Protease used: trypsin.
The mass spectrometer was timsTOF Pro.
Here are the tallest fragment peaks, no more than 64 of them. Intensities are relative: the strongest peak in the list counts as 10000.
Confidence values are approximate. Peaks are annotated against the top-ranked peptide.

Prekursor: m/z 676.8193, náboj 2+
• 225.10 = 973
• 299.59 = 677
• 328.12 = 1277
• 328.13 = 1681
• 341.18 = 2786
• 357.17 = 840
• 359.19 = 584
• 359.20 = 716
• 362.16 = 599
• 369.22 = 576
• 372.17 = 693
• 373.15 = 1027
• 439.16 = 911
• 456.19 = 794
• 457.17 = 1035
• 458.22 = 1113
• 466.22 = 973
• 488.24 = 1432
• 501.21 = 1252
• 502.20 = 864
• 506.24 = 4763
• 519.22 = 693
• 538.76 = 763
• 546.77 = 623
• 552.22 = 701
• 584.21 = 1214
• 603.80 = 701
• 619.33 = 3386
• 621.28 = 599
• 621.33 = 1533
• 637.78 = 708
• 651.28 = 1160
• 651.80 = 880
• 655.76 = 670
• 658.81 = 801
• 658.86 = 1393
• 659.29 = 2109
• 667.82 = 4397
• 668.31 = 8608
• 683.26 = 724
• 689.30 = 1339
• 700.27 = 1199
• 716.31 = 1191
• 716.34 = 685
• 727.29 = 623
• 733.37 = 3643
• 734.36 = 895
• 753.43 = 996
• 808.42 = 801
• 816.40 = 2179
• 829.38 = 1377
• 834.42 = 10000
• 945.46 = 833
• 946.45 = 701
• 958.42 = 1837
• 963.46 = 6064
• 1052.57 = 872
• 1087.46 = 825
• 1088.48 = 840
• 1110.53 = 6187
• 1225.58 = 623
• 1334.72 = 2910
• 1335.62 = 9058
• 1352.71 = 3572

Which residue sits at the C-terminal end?
Lysine (K).

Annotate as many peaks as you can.
y4 506.24 | y5 +L 619.33 | y6 +N 733.37 | y7 +T 834.42 | y8 +E 963.46 | y9 +F 1110.53 | b4 519.22 | y3-H2O 359.19 | y4-H2O 488.24 | y6-NH3 716.34 | y7-H2O 816.40 | y8-H2O 945.46 | y9-H2O(2+) 546.77 | b2-H2O 225.10 | b3-H2O 372.17 | b3-NH3 373.15 | b4-H2O 501.21 | b7-H2O 829.38 | b8-H2O 958.42 | b9-H2O 1087.46 | parent-H2O(2+) 667.82 | int. ETNL 458.22

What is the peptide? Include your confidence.
QNFETNLEETK (prob. 0.99)

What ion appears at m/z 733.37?
At m/z 733.37: y6, corresponding to the last 6 residues (NLEETK), charge 1+.

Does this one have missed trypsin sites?
None.

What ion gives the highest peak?
m/z: 834.42 | Ion: y7 | Description: the last 7 residues (TNLEETK), charge 1+

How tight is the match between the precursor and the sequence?
Expected m/z 676.8201; deviation -1.1 ppm.